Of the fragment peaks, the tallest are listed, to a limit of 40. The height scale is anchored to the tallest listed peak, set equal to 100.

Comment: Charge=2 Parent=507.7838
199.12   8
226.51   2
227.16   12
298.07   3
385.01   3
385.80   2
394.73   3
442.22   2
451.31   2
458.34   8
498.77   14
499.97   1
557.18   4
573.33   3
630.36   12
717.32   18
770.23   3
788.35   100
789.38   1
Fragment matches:
199.12	a2
227.16	b2
298.07	b3
385.01	b4
394.73	y8++
442.22	b5
458.34	y4
498.77	precursor-H2O++
557.18	b6
573.33	y5
630.36	y6
717.32	y7
770.23	y8-H2O
788.35	y8
789.38	y8 iso1
Candidate peptides:
* IIASGDPVSR (confidence 0.99)
Modifications: none
Formula: C43H75N13O15
Bonds covered: 5 of 9
Order taken from the database: P7-R10

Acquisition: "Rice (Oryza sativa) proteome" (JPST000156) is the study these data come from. Sampled organism(s): Oryza sativa. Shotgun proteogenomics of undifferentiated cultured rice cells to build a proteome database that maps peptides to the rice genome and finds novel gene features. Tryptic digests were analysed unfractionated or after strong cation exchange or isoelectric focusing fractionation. Conditions of this sample: material: undifferentiated cultured cells; extract: tryptic digest; fraction: SCX fraction 2. The peptides result from digestion with trypsin. MS used: LTQ Orbitrap. Expect fragment mass errors of up to 0.5 m/z.